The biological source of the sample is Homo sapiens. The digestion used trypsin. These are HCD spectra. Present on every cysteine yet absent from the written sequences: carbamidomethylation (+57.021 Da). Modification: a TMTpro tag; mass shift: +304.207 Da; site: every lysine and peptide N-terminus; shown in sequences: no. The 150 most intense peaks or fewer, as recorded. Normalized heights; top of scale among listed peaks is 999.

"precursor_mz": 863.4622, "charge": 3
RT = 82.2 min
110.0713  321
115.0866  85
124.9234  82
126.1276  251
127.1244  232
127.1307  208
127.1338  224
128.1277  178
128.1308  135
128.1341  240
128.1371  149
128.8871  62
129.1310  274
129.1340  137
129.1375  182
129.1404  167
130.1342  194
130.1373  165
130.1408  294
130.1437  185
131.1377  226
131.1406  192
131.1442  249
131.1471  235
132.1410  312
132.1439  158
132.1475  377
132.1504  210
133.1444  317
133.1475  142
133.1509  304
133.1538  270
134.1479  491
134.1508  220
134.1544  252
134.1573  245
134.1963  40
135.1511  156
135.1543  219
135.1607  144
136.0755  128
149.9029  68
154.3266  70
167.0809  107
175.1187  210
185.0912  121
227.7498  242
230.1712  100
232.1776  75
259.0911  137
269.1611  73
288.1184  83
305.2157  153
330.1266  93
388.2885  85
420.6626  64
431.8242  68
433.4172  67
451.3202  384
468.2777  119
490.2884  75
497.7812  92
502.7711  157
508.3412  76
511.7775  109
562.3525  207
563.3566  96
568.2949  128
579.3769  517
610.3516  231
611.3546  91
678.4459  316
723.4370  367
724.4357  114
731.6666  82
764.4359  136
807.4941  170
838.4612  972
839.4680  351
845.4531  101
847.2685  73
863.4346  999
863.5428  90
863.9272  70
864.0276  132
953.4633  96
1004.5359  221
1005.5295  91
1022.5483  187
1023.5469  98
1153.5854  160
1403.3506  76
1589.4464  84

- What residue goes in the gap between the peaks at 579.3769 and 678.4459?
  The difference is 99.0690, which corresponds to valine (V), residue mass 99.0684.

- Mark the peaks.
  reporter ion at 126.1276; reporter ion at 127.1244; reporter ion at 127.1307; reporter ion at 127.1338; reporter ion at 128.1277; reporter ion at 128.1308; reporter ion at 128.1341; reporter ion at 128.1371; reporter ion at 129.1310; reporter ion at 129.1340; reporter ion at 129.1375; reporter ion at 129.1404; reporter ion at 130.1342; reporter ion at 130.1373; reporter ion at 130.1408; reporter ion at 130.1437; reporter ion at 131.1377; reporter ion at 131.1406; reporter ion at 131.1442; reporter ion at 131.1471; reporter ion at 132.1410; reporter ion at 132.1439; reporter ion at 132.1475; reporter ion at 132.1504; reporter ion at 133.1444; reporter ion at 133.1475; reporter ion at 133.1509; reporter ion at 133.1538; reporter ion at 134.1479; reporter ion at 134.1508; reporter ion at 134.1544; reporter ion at 134.1573; reporter ion at 135.1511; reporter ion at 135.1543; reporter ion at 135.1607; Y immonium at 136.0755; PS-H2O internal at 167.0809; PS internal at 185.0912; EE internal at 259.0911; SAE internal at 288.1184; tag ion at 305.2157; AEE internal at 330.1266; y1 at 451.3202; b1 at 468.2777; y2-NH3 at 562.3525; y2-NH3 isotope at 563.3566; y2 at 579.3769; b3 at 610.3516; b3 isotope at 611.3546; y3 at 678.4459; b4 at 723.4370; b4 isotope at 724.4357; y4 at 807.4941; b5 at 838.4612; b5 isotope at 839.4680; b7-H2O at 1004.5359; b7 at 1022.5483; b7 isotope at 1023.5469; b8 at 1153.5854

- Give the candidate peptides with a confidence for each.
  YAAIDPSMVSAEELEVQK
How sure: 0.99
Alternatives: none in contention

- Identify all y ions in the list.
  y1, y2, y3 and y4.

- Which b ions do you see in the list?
  b1, b3, b4, b5, b7 and b8.

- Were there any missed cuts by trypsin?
  Zero.

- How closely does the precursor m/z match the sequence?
  The m/z calculates to 863.4640, so the error is -2.0 ppm.